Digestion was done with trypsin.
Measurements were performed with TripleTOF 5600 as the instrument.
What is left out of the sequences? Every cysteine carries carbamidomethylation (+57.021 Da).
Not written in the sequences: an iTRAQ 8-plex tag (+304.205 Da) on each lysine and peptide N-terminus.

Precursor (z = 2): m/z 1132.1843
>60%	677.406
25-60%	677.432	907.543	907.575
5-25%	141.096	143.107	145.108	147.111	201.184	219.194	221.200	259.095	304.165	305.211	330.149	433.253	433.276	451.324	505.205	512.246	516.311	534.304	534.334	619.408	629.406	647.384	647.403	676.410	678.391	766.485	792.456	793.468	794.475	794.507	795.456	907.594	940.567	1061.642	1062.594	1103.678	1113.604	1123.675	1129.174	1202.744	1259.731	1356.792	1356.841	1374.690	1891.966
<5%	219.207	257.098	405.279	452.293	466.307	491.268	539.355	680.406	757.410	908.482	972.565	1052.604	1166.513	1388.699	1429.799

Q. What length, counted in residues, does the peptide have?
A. 15 residues in total.

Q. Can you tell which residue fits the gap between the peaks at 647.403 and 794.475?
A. The residue mass of phenylalanine (F) is 147.068, which matches the gap of 147.072.

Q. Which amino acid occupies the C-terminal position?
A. The residue is lysine (K).

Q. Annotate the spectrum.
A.
- 677.406: y3
- 907.543: b5
- 451.324: y1
- 647.403: b3
- 794.475: b4
- 433.276: b1
- 1103.678: b7
- 1356.792: y10
- 619.408: a3
- 1202.744: b8
- 516.311: b2-H2O
- 792.456: y4
- 1123.675: prec-NH3++
- 1259.731: y9
- 305.211: intact tag
- 405.279: a1

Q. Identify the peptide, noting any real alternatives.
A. QTIFLPVVGLVDPEK
Chance of being right: 0.99
Next best: none

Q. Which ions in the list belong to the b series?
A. b1, b3, b4, b5, b7 and b8.

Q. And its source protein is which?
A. AAA+ ATPase domain-containing protein (Ahy_B06g081011, A0A444YJW3), residues 130 to 144 (shared; other genes: 2).